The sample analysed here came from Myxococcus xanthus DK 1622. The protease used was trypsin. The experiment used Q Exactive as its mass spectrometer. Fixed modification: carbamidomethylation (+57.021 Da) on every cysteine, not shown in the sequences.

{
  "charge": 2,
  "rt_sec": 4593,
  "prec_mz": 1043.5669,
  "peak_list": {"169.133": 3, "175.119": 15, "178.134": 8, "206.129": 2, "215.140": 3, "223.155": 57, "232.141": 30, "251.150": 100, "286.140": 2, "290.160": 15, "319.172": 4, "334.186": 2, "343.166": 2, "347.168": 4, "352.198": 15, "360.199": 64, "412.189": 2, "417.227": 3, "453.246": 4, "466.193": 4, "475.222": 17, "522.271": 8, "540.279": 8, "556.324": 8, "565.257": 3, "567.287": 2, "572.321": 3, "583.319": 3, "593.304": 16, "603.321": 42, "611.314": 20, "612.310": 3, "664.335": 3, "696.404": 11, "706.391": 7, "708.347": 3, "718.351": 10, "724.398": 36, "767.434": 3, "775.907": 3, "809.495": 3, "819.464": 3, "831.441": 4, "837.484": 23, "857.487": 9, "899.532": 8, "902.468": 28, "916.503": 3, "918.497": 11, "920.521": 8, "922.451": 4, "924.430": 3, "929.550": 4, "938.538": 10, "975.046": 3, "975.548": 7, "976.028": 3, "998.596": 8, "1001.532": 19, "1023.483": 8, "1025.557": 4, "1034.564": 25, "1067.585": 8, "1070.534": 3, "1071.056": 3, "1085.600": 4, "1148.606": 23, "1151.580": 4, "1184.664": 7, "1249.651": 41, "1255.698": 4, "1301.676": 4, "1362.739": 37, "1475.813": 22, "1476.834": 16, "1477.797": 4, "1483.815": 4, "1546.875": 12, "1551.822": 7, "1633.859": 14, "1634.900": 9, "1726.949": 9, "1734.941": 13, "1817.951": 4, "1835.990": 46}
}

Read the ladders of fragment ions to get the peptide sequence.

Converting the precursor at m/z 1043.5669 (2+) to neutral mass gives 2085.119 Da.

y series from the C-terminal end, starting value H2O + H+ (19.018):
y1 175.119: +156.101 = R
y3 360.199: +185.080 = possibly A + N, or G + Q
y4 475.222: +115.023 = D
y5 603.321: +128.099 = K
y6 718.351: +115.030 = D
y7 831.441: +113.090 = L/I
y8 902.468: +71.027 = A
y9 1001.532: +99.064 = V
y10 1148.606: +147.074 = F
y11 1249.651: +101.045 = T
y12 1362.739: +113.088 = L/I
y13 1475.813: +113.074 = L/I
y? 1734.941: +259.128 = possibly K + M
y? 1835.990: +101.049 = T
Delta mass, final y ion to intact peptide (MH+): 250.14 = possibly H + L/I

b fragments, read from the N-terminus, starting with one proton (1.007):
b2 251.150: +250.143 = possibly H + L/I
b3 352.198: +101.048 = T
b4 453.246: +101.048 = T
b5 540.279: +87.033 = S
b6 611.314: +71.035 = A
b7 724.398: +113.084 = L/I
b8 837.484: +113.086 = L/I
b9 938.538: +101.054 = T
b10 1085.600: +147.062 = F
b11 1184.664: +99.064 = V
b12 1255.698: +71.034 = A
b14 1483.815: +228.117 = possibly D + L/I, or E + V
b16 1726.949: +243.134 = possibly D + K, or R + S
From the final b ion to the full peptide (MH+, water subtracted): 341.17 = an unassigned stretch

So far the sequence reads [250.143 Da]TTSALLTFVALDKD[185.080 Da]R, with masses in place of the unread parts. L stands for leucine or isoleucine, which have the same mass.

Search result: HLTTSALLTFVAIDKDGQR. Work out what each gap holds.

HL accounts for the 250.143 gap (calc. 250.143).
GQ accounts for the 185.080 gap (calc. 185.080).
Peptide mass: 2085.122 Da (calculated).

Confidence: very high
Peak assignments:
  175.119 y1
  360.199 y3
  475.222 y4
  603.321 y5
  718.351 y6
  831.441 y7
  902.468 y8
  1001.532 y9
  1148.606 y10
  1249.651 y11
  1362.739 y12
  1475.813 y13
  1546.875 y14
  1734.941 y16
  1835.990 y17
  918.497 y17 2+
  975.046 y18 2+
  251.150 b2
  352.198 b3
  453.246 b4
  540.279 b5
  611.314 b6
  724.398 b7
  837.484 b8
  938.538 b9
  1085.600 b10
  1184.664 b11
  1255.698 b12
  1483.815 b14
  1726.949 b16
  334.186 b3-H2O
  522.271 b5-H2O
  593.304 b6-H2O
  706.391 b7-H2O
  819.464 b8-H2O
  920.521 b9-H2O
  1067.585 b10-H2O
  223.155 a2
  583.319 a6
  696.404 a7
  1034.564 precursor-H2O 2+
  215.140 internal-LT